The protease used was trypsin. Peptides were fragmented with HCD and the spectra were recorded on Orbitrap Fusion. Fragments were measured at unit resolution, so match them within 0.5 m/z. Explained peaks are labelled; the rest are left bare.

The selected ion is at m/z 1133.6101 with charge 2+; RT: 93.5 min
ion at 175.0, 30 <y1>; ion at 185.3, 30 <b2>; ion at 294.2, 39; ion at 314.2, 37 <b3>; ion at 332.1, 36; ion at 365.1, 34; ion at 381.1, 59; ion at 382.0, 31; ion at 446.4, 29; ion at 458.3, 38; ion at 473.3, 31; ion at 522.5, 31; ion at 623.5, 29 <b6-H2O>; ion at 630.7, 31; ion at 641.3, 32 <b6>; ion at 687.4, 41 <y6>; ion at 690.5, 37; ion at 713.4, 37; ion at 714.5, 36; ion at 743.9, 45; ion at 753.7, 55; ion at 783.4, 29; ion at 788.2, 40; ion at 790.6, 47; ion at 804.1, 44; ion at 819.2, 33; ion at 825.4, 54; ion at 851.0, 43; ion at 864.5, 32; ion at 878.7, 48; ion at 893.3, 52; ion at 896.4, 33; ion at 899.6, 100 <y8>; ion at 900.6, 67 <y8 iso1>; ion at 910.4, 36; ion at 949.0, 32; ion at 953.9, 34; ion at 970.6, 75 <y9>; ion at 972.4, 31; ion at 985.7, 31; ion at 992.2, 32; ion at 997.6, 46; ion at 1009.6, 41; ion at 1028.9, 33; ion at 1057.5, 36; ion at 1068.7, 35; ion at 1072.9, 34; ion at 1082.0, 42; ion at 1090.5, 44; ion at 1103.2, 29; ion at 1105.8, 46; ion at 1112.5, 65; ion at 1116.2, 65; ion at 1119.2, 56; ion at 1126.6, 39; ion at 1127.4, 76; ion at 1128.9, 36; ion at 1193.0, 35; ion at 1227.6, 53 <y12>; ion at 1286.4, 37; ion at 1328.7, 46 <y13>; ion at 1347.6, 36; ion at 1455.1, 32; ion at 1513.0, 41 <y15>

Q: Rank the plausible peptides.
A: LAEMPVIALTGTVAPDAIEQAR (prob. 0.99)